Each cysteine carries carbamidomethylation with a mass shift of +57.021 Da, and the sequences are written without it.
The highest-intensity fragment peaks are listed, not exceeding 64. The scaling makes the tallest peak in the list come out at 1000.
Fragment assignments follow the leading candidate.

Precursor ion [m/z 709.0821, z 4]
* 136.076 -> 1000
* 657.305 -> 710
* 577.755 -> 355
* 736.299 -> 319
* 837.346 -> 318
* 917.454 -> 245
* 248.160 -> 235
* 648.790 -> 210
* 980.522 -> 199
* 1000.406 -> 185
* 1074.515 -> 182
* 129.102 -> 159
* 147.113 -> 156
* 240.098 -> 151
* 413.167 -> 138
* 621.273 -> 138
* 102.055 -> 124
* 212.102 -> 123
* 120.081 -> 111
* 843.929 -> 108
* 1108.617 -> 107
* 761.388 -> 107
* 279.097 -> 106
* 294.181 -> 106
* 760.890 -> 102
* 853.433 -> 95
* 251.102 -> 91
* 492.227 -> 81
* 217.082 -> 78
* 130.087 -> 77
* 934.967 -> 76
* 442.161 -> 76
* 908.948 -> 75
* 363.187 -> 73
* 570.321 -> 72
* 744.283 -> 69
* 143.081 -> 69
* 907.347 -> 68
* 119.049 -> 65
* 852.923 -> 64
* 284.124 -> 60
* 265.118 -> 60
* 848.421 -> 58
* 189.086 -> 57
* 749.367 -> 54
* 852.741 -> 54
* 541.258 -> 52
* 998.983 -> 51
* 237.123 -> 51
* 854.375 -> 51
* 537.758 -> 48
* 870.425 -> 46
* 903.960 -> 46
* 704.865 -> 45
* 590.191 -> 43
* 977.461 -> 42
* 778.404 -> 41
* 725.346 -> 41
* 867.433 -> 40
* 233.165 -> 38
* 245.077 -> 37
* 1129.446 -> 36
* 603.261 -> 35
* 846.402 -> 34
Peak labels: 147.113 y1 +K | 248.160 y2 +T | 363.187 y3 +D | 492.227 y4 +E | 621.273 y5 +E | 736.299 y6 +D | 837.346 y7 +T | 1000.406 y8 +Y | 1129.446 y9 +E | 279.097 b2 +YD | 442.161 b3 +Y | 867.433 b7 | 980.522 b8 +L | 1108.617 b9 +K | 760.890 b13(2+) | 852.923 b15(2+) +PS | 917.454 b16(2+) +E | 998.983 b17(2+) +Y | 129.102 y1-H2O | 130.087 y1-NH3 | 603.261 y5-H2O | 843.929 b15-H2O(2+) | 908.948 b16-NH3(2+) | 251.102 a2 | 189.086 internal SE-CO | 217.082 internal SE | 237.123 internal YT-CO | 245.077 internal DE | 265.118 internal YT | 284.124 internal PGE | 413.167 internal PGEE | 102.055 imm E | 136.076 imm Y | 761.388 b13(2+) 13C
Proposed sequence: YDYVGRLLKPGEEPSEYTDEEDTK, probability 99%
Molecular formula: C124H185N29O47; Error: +0.5 ppm; Share of listed intensity explained: 60%; Precursor neutral mass: 2832.299 Da; Stretches of unproven order: Y1-D2, V4-L7, P10-E13, P14-S15

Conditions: Sample: Homo sapiens. Conditions of this sample: method: Q Exactive, LC-MS/MS. Cleaved with trypsin. The method of fragmentation was HCD.